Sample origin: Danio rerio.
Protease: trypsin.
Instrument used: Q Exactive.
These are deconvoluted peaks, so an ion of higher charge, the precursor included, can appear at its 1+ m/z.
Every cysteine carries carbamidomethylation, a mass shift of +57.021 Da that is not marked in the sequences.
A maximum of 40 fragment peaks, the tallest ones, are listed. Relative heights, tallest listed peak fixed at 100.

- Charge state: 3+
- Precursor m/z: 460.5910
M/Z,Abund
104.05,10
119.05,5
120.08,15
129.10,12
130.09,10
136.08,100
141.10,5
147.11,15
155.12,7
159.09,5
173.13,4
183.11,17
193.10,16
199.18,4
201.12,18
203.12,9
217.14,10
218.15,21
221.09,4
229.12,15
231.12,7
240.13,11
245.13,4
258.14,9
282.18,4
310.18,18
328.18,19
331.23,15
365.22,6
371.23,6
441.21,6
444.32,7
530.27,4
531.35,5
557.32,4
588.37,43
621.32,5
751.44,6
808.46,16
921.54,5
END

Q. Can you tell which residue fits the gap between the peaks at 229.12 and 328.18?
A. The residue matching the gap of 99.06 is valine (V), residue mass 99.07.

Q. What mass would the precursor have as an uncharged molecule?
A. Taking the proton mass 1.00728 off the m/z and then multiplying by 3 gives 1378.751 Da.

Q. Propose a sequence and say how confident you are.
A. EVVMLGYGSLIAK (confidence 0.99)

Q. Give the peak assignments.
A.
  147.11 y1
  218.15 y2
  331.23 y3
  444.32 y4
  531.35 y5
  588.37 y6
  751.44 y7
  808.46 y8
  921.54 y9
  229.12 b2
  328.18 b3
  129.10 y1-H2O
  130.09 y1-NH3
  310.18 b3-H2O
  441.21 b4-H2O
  201.12 a2
  193.10 int(GY-CO)
  203.12 int(VM-CO)
  217.14 int(ML-CO)
  221.09 int(GY)
  231.12 int(VM)
  240.13 int(GSL-H2O)
  245.13 int(ML)
  258.14 int(GSL)
  371.23 int(GSLI)
  104.05 immonium M
  136.08 immonium Y

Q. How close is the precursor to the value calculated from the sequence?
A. Computed m/z 460.5916, giving -1.3 ppm error.

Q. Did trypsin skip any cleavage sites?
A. Missed cleavages: none.

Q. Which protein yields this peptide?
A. Vitellogenin 6 precursor (vtg6, A0A8M1NG90), residues 444 to 456; the same sequence is also encoded elsewhere (other genes: 4).